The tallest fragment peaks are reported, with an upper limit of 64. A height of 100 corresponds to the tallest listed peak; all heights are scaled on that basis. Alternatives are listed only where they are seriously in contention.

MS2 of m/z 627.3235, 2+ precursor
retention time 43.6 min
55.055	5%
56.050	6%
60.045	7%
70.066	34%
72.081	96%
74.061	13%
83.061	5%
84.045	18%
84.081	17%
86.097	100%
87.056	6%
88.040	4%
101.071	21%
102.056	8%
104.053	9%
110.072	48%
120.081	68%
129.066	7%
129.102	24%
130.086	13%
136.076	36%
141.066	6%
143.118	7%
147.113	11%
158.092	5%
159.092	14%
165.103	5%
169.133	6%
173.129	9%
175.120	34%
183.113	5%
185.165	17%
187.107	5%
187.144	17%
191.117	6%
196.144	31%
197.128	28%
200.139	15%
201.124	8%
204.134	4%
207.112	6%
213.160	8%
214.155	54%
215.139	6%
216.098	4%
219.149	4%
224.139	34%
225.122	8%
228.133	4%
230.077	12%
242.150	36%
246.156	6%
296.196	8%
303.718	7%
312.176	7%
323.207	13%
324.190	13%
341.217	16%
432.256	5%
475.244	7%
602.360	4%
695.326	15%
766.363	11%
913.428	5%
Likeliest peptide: QLVFAGYYHR (confidence 99%)
Formula: C60H84N16O14 | Share of listed intensity explained: 63% | Cleavages seen: 7 of 9
Identified fragments: Imm-V = 72.08; Imm-Q-NH3 = 84.05; Imm-L/I = 86.10; a1 = 101.07; Imm-H = 110.07; Imm-F = 120.08; int(AG) = 129.07; Imm-Y = 136.08; y1-NH3 = 158.09; y1 = 175.12; int(LV-CO) = 185.17; int(LV) = 213.16; a2 = 214.16; b2-H2O = 224.14; b2-NH3 = 225.12; b2 = 242.15; y2 = 312.18; b3-H2O = 323.21; b3-NH3 = 324.19; b3 = 341.22; y3 = 475.24; y5 = 695.33; y6 = 766.36; y7 = 913.43

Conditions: The analysed material came from Fructobacillus tropaeoli. Proteolytic enzyme: trypsin. Fragmentation by HCD; spectra measured on Q Exactive HF.